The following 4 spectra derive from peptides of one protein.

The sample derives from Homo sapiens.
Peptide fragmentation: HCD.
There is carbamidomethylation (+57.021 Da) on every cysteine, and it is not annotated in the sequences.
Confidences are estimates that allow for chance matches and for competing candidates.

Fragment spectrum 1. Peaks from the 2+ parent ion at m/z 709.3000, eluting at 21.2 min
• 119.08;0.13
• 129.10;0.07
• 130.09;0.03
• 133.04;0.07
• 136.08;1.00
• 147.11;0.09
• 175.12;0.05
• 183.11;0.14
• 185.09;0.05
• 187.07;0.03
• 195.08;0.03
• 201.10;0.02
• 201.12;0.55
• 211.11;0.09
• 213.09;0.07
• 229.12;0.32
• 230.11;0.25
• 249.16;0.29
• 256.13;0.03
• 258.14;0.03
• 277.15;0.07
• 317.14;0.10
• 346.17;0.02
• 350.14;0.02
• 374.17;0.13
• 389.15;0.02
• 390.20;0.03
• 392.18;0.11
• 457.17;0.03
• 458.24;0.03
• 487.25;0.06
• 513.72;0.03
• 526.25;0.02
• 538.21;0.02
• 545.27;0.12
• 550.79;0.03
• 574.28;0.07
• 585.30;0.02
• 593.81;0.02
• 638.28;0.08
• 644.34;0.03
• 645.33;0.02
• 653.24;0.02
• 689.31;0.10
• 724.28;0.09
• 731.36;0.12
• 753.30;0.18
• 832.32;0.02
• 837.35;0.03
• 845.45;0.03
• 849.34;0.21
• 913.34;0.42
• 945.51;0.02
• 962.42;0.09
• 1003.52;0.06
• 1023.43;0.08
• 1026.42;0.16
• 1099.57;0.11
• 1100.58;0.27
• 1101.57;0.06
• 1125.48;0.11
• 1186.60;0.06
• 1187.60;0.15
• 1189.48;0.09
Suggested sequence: EVYLCDTM(+15.99)NEK
P(correct): 99%
Other contenders: n/a
Fragment ions:
147.11,y(1)
390.20,y(3)
638.28,y(5)
753.30,y(6)
913.34,y(7)
457.17,y(7)++
1026.42,y(8)
513.72,y(8)++
1189.48,y(9)
229.12,b(2)
392.18,b(3)
129.10,y(1)-H2O
130.09,y(1)-NH3
258.14,y(2)-H2O
574.28,y(5)-CH4SO
689.31,y(6)-CH4SO
849.34,y(7)-CH4SO
962.42,y(8)-CH4SO
1125.48,y(9)-CH4SO
211.11,b(2)-H2O
374.17,b(3)-H2O
201.12,a(2)
249.16,internal YL-CO
277.15,internal YL
389.15,internal LCD
133.04,imm C(cam)
136.08,imm Y

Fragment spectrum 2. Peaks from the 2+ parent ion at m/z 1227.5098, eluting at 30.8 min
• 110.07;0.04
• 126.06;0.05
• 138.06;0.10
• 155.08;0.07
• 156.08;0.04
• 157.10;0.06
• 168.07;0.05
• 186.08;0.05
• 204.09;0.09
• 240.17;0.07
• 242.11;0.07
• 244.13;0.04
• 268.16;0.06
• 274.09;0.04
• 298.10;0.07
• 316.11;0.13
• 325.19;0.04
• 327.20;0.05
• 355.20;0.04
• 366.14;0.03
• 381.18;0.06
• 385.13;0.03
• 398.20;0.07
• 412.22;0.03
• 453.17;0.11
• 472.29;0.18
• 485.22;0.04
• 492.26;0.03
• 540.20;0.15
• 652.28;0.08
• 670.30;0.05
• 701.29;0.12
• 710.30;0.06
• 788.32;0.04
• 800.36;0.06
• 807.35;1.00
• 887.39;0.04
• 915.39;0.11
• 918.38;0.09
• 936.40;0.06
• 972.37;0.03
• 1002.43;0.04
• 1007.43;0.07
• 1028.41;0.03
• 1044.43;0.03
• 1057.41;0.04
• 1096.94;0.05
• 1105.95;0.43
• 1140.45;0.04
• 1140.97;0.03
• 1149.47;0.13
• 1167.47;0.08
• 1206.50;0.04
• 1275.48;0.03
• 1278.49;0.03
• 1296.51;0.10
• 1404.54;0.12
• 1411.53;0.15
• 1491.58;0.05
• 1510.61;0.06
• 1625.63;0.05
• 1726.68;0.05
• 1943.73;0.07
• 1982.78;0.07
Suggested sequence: (+43.01)-LSPGLGCTDVDECAEPGLSHCH
P(correct): 99%
Other contenders: n/a
Fragment ions:
156.08,y(1)
316.11,y(2)
453.17,y(3)
540.20,y(4)
710.30,y(6)
807.35,y(7)
936.40,y(8)
1007.43,y(9)
1167.47,y(10)
1296.51,y(11)
1411.53,y(12)
1510.61,y(13)
1625.63,y(14)
1726.68,y(15)
1943.73,y(17)
972.37,y(17)++
1057.41,y(19)++
1105.95,y(20)++
1149.47,y(21)++
157.10,b(1)
244.13,b(2)
398.20,b(4)
298.10,y(2)-H2O
918.38,y(8)-H2O
1278.49,y(11)-H2O
1096.94,y(20)-H2O++
1140.45,y(21)-H2O++
1140.97,b(21)-H2O++
242.11,internal SPG
268.16,internal PGL
325.19,internal PGLG
355.20,internal SPGL
385.13,internal SHC
485.22,internal PGLGC
492.26,internal PGLSH
652.28,internal PGLSHC
110.07,imm H

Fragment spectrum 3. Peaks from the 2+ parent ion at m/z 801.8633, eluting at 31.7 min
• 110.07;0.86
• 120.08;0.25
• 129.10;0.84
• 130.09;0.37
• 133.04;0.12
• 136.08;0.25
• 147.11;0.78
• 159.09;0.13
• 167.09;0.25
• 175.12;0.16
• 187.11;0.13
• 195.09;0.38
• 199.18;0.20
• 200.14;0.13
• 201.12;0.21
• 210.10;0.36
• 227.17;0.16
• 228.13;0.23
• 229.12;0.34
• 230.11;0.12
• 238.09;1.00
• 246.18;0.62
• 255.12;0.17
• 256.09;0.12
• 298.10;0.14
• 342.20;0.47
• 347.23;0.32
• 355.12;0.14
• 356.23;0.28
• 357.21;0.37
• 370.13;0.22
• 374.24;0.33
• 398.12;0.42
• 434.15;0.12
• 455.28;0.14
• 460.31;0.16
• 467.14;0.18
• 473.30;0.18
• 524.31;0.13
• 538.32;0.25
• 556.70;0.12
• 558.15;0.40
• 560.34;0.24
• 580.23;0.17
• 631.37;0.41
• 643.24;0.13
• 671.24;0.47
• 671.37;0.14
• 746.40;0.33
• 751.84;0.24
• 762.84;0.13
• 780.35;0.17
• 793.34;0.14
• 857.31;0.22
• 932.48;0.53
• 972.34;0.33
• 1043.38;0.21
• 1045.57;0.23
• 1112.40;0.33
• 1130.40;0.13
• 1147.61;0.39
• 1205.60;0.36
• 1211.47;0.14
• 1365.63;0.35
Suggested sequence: (+43.01)-GHCCLWDASVQVK
P(correct): 99%
Other contenders: n/a
Fragment ions:
147.11,y(1)
246.18,y(2)
374.24,y(3)
473.30,y(4)
560.34,y(5)
631.37,y(6)
746.40,y(7)
932.48,y(8)
1045.57,y(9)
1205.60,y(10)
1365.63,y(11)
751.84,y(12)++
238.09,b(2)
398.12,b(3)
558.15,b(4)
671.24,b(5)
857.31,b(6)
972.34,b(7)
1043.38,b(8)
129.10,y(1)-H2O
130.09,y(1)-NH3
356.23,y(3)-H2O
357.21,y(3)-NH3
1112.40,b(9)-H2O
556.70,b(9)-H2O++
1211.47,b(10)-H2O
210.10,a(2)
370.13,a(3)
643.24,a(5)
793.34,precursor-NH3++
187.11,internal SV
200.14,internal VQ-CO
228.13,internal VQ
298.10,internal HC
434.15,internal CCL
110.07,imm H
133.04,imm C(cam)
159.09,imm W

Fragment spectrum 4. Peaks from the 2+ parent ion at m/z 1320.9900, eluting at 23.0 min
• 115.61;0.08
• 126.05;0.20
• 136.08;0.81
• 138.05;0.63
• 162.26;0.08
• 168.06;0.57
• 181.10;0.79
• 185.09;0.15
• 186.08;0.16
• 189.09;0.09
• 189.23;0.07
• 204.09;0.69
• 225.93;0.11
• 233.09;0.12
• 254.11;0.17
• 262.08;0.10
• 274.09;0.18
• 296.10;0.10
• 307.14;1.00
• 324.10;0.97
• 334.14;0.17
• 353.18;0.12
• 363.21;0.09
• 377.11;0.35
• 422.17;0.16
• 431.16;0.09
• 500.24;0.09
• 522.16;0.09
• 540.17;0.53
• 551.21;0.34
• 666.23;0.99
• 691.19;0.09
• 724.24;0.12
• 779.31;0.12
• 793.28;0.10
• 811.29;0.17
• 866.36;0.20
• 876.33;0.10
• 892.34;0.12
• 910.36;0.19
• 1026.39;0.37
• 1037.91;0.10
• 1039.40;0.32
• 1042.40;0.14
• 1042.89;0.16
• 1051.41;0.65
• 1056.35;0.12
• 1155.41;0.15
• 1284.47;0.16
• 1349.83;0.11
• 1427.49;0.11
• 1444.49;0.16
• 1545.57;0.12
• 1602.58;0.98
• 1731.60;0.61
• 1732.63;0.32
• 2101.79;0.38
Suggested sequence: YCTDPSSVEGTCEECSIDEDCK
P(correct): 99%
Other contenders: n/a
Fragment ions:
307.14,y(2)
422.17,y(3)
551.21,y(4)
666.23,y(5)
779.31,y(6)
866.36,y(7)
1026.39,y(8)
1155.41,y(9)
1284.47,y(10)
1444.49,y(11)
1545.57,y(12)
1602.58,y(13)
1731.60,y(14)
2101.79,y(18)
1051.41,y(18)++
324.10,b(2)
540.17,b(4)
811.29,b(7)
910.36,b(8)
1039.40,b(9)
1427.49,y(11)-NH3
1042.40,y(18)-H2O++
1042.89,y(18)-NH3++
522.16,b(4)-H2O
793.28,b(7)-H2O
892.34,b(8)-H2O
296.10,a(2)
185.09,internal PS
262.08,internal CT
377.11,internal CTD
500.24,internal PSSVE
136.08,imm Y

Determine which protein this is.
Uromodulin (UMOD, P07911).

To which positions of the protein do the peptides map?
LSPGLGCTDVDECAEPGLSHCH (100-121), GHCCLWDASVQVK (253-265), YCTDPSSVEGTCEECSIDEDCK (286-307), EVYLCDTMNEK (567-577).

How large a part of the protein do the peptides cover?
The coverage comes to 68 of 640 residues, or 11%.